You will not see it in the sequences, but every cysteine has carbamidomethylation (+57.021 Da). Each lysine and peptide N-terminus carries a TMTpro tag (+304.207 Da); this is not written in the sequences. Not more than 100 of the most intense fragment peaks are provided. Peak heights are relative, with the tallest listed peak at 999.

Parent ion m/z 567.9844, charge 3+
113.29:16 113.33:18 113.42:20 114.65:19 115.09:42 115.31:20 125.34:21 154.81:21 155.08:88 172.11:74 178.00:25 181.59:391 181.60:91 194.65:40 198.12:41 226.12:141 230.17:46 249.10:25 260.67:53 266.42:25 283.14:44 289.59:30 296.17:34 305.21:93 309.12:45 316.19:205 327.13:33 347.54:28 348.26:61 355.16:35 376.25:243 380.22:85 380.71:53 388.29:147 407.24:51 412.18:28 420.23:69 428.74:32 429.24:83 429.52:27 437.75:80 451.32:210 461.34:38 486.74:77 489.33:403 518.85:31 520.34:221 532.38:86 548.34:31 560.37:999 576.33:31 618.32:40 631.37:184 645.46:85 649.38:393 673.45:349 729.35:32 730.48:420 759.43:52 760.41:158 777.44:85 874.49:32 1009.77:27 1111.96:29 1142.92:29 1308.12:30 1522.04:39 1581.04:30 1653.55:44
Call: ALAIGPQES(+79.97)K (confidence 99%)
Mods: phosphorylation on S9 | Formula: C60[13C]14H127N14[15N]4O24P | Theoretical neutral mass: 1700.9359 Da | Precursor error: -2.7 ppm | Share of listed intensity explained: 63% | Observed mass: 1700.931 Da
Annotated peaks: 560.37 b3, 730.48 b5, 489.33 b2, 649.38 y3-98, 673.45 b4, 376.25 b1, 520.34 y2-98, 451.32 y1, 226.12 internal PQ, 305.21 tag ion, 155.08 internal GP, 532.38 a3, 777.44 y4-98, 645.46 a4, 437.75 y5-98^2, 486.74 y5^2, 348.26 a1, 260.67 y2-98^2, 283.14 internal GPQ, 198.12 internal PQ-28, 618.32 y2, 461.34 a2, 355.16 internal PQE, 729.35 y3-18, 874.49 y5-98, 412.18 internal GPQE

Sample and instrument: Derived from Mus musculus. enzyme=trypsin. Acquired with HCD fragmentation.